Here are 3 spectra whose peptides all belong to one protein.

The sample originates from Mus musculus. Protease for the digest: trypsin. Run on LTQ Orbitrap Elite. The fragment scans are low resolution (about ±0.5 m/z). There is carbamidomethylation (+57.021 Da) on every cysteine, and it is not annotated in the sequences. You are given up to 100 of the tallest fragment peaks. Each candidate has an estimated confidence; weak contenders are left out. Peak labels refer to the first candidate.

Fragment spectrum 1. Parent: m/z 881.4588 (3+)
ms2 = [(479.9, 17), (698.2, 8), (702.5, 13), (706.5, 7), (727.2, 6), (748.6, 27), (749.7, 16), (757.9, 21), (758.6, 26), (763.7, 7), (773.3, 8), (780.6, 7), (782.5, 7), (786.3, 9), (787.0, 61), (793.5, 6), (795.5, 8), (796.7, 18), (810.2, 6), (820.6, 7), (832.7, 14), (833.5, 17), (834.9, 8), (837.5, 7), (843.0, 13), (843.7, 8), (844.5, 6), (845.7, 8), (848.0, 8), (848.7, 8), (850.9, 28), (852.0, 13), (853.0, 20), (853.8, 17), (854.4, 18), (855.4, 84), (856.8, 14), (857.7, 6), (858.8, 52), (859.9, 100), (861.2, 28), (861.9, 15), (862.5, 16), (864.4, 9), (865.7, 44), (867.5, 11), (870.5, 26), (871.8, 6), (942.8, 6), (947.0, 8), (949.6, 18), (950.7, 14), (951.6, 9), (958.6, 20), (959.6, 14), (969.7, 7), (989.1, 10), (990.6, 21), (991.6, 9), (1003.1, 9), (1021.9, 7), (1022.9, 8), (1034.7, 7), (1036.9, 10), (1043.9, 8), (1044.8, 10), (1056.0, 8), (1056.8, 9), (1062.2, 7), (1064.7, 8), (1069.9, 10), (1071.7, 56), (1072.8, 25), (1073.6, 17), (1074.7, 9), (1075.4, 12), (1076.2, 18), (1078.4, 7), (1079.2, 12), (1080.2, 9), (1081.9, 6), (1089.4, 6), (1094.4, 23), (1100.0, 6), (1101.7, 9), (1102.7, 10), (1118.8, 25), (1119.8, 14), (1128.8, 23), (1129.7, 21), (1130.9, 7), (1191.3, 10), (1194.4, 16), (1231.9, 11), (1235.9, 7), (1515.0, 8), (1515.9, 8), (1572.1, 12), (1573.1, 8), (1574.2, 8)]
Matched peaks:
479.9 b9++
702.5 b6
706.5 b13++
748.6 y6
749.7 y6 isotope
757.9 y12++
843.0 y14++
958.6 b9
959.6 b9 isotope
990.6 y8
991.6 y8 isotope
1071.7 b10
1072.8 b10 isotope
1078.4 b19++
1101.7 y9-NH3
1118.8 y9
1119.8 y9 isotope
1128.8 b11
1231.9 y10
1515.0 y12
1515.9 y12 isotope
1572.1 y13
1573.1 y13 isotope
Suggested sequence: RQFAAQANAIGPWIQNKMEEIAR, probability 98%

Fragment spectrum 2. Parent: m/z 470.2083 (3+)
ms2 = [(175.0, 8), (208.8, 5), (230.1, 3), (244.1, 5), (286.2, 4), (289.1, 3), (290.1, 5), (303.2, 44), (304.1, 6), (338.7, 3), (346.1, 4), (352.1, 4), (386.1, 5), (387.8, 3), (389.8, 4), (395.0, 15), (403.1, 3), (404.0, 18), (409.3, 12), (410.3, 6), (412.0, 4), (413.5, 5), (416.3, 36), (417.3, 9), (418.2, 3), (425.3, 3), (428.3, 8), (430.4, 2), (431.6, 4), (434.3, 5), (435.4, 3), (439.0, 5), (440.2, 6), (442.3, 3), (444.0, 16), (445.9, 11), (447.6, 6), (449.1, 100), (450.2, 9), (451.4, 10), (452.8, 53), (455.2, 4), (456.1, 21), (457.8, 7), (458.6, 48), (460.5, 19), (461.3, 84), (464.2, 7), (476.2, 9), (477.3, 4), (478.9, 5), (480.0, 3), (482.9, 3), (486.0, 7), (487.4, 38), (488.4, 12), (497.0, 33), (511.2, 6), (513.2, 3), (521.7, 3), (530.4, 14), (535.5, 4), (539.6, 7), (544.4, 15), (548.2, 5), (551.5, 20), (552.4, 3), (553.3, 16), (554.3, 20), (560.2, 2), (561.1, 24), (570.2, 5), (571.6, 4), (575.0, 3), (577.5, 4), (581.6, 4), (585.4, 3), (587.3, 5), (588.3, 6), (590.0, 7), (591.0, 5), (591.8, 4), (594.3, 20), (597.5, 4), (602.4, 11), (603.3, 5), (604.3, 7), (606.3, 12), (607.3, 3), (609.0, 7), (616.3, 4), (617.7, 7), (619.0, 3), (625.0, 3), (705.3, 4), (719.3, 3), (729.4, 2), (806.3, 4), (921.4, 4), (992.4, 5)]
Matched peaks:
175.0 y1
289.1 b2
290.1 y2
476.2 y3
477.3 y3 isotope
497.0 y7++
530.4 b4
551.5 b8-H2O++
561.1 y8++
604.3 y4
719.3 y5
992.4 y7
Suggested sequence: CQKICDQWDR, probability 99%

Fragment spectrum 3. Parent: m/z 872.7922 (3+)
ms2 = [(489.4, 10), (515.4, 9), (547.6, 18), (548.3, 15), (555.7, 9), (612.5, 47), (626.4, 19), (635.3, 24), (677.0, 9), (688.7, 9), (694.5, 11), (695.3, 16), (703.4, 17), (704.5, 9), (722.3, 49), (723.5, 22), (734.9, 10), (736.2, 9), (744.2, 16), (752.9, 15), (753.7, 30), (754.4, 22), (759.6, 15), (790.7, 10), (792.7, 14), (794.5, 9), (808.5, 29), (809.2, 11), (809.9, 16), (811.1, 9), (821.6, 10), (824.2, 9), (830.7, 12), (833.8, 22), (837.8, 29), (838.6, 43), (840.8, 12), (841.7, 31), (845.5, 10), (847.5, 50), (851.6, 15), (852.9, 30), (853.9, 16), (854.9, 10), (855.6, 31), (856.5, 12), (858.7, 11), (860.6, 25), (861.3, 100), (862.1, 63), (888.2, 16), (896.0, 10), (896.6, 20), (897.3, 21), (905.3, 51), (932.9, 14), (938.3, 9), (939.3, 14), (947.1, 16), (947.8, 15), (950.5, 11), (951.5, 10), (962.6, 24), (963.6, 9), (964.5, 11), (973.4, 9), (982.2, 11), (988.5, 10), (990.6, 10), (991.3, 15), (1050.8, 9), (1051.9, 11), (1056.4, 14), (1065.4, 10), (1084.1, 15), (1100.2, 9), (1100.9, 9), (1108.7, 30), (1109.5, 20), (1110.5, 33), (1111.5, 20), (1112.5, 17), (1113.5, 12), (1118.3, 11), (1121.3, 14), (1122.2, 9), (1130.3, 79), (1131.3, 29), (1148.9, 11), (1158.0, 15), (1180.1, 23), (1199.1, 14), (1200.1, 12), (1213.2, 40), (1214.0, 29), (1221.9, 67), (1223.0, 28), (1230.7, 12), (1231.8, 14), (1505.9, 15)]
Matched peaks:
489.4 y4
612.5 y10++
626.4 y5
677.0 y11++
754.4 y6
808.5 b7
840.8 y14++
905.3 y15++
962.6 y16++
1100.2 b19++
1221.9 b21++
Suggested sequence: QLVPVRDQSLQEELARQHANER, probability 99%

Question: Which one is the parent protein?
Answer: Alpha-actinin-2 (Actn2, Q9JI91).

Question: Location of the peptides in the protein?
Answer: CQKICDQWDR (483-492), QLVPVRDQSLQEELARQHANER (616-637), RQFAAQANAIGPWIQNKMEEIAR (640-662).

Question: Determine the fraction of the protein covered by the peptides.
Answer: Coverage = 55/894 residues = 6%.